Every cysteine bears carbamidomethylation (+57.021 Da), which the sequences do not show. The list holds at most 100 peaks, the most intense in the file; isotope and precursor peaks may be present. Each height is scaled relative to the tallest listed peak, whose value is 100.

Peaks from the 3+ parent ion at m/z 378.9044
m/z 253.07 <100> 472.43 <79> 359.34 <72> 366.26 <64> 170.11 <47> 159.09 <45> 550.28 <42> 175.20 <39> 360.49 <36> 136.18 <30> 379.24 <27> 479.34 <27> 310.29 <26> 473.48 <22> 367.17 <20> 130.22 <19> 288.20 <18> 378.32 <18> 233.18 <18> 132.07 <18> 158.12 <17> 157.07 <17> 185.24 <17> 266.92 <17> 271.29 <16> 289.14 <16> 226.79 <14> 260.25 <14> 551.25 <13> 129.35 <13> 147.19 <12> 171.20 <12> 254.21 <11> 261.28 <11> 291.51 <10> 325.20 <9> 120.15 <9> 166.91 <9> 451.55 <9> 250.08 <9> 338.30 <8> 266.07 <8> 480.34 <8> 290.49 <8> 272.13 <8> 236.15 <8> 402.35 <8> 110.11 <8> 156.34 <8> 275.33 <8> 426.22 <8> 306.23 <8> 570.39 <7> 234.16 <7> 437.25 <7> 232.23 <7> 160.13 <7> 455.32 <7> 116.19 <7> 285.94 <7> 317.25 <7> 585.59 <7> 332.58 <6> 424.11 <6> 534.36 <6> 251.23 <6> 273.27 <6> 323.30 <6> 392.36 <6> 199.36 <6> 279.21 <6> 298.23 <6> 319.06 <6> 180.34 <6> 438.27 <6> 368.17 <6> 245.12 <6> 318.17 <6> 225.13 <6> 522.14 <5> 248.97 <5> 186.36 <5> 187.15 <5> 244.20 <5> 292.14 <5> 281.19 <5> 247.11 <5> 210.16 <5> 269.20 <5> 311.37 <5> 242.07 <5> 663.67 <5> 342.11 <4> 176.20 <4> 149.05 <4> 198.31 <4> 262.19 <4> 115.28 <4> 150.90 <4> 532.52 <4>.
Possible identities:
- DHILAILALR 0.99
Modifications: none
Precursor error: -0.6 ppm
Cleavages seen: 8 of 9
Source protein: Exocyst complex component 3-like protein 4 (EXOC3L4, Q17RC7)
Organism: Homo sapiens
Order taken from the database: D1-H2
Annotated peaks: 253.07 b2, 472.43 y4, 359.34 y3, 366.26 b3, 550.28 b5, 175.20 y1, 479.34 b4, 473.48 y4 13C, 367.17 b3 13C, 288.20 y2, 158.12 y1-NH3, 271.29 y2-NH3, 551.25 b5 13C, 338.30 a3, 480.34 b4 13C, 110.11 imm H, 225.13 a2

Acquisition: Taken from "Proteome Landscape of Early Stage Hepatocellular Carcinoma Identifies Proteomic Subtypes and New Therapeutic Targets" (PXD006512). The sample material stems from Homo sapiens. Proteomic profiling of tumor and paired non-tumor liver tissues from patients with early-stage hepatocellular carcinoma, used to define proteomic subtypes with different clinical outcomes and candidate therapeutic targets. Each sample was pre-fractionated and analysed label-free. Protease: trypsin. Spectra were recorded on Orbitrap Fusion using HCD fragmentation. The fragment scans are low resolution (about ±0.5 m/z).